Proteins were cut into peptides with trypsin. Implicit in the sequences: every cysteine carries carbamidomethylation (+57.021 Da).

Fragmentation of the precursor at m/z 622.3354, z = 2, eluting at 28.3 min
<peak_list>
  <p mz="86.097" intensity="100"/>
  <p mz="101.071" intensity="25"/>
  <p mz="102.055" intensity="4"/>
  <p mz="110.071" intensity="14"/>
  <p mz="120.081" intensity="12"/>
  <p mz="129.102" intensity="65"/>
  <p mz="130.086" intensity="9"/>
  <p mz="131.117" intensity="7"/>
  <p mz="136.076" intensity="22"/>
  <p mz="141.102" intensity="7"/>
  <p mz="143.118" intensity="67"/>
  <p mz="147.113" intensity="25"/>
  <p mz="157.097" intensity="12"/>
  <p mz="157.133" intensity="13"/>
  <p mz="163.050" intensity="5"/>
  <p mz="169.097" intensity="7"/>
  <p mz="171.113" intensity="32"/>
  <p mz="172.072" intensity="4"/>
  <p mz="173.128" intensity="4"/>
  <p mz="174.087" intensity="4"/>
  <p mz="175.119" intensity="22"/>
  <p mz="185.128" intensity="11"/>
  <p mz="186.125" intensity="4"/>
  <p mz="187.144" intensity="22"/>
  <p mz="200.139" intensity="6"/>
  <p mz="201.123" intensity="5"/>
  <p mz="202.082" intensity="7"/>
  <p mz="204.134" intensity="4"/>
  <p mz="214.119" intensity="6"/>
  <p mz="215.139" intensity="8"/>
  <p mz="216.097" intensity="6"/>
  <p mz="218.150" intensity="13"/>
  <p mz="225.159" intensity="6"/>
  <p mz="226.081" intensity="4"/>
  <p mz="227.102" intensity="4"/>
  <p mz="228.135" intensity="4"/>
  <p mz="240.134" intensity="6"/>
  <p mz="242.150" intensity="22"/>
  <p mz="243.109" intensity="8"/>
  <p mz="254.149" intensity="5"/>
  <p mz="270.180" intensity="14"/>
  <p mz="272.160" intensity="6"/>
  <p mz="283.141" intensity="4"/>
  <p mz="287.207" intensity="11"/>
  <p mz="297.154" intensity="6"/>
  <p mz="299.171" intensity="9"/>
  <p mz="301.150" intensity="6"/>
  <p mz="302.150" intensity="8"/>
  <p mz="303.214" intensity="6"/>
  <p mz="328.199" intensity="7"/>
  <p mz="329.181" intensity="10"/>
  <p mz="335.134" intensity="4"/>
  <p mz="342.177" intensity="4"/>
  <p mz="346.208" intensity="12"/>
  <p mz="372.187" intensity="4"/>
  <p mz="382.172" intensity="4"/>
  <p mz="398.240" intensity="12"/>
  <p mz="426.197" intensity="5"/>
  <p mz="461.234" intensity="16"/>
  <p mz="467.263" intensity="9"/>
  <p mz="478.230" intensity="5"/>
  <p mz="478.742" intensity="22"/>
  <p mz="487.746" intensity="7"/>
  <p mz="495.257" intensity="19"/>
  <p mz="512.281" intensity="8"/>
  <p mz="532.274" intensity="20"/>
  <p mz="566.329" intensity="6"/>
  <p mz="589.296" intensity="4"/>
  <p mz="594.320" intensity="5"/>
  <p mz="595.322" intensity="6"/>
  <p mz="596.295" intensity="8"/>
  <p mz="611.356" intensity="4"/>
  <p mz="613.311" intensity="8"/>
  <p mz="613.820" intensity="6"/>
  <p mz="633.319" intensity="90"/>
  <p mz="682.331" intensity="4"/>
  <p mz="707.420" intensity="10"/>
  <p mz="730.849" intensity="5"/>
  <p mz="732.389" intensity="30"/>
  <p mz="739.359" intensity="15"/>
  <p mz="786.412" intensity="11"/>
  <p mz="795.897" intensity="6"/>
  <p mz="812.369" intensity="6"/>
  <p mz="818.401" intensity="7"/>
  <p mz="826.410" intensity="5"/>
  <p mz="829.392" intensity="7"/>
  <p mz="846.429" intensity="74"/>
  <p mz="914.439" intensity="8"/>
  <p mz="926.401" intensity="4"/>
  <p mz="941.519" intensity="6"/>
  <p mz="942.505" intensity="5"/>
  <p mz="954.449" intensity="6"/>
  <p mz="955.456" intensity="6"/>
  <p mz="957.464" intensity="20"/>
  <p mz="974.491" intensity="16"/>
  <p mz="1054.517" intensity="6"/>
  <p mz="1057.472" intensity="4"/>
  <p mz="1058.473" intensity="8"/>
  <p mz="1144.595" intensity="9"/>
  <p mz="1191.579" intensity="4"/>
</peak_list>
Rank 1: VGLQNVTADQAK
Posterior probability: 0.99
Modified residues: none | Mass error: -0.5 ppm | Explained intensity: 65% | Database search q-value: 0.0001
Assignments: 147.113 y1+ | 218.150 y2+ | 346.208 y3+ | 461.234 y4+ | 532.274 y5+ | 633.319 y6+ | 732.389 y7+ | 846.429 y8+ | 974.491 y9+ | 487.746 y9++ | 1144.595 y11+ | 157.097 b2+ | 270.180 b3+ | 398.240 b4+ | 512.281 b5+ | 611.356 b6+ | 130.086 y1-NH3+ | 200.139 y2-H2O+ | 201.123 y2-NH3+ | 328.199 y3-H2O+ | 329.181 y3-NH3+ | 957.464 y9-NH3+ | 478.742 y9-H2O++ | 495.257 b5-NH3+ | 594.320 b6-NH3+ | 129.102 a2+ | 613.820 precursor-NH3++ | 143.118 internal GL-CO | 171.113 internal GL | 186.125 internal NV-CO | 214.119 internal NV | 242.150 internal LQ | 243.109 internal QN | 254.149 internal VTA-H2O | 272.160 internal VTA | 299.171 internal GLQ | 342.177 internal QNV | 86.097 imm(L/I) | 101.071 imm(Q)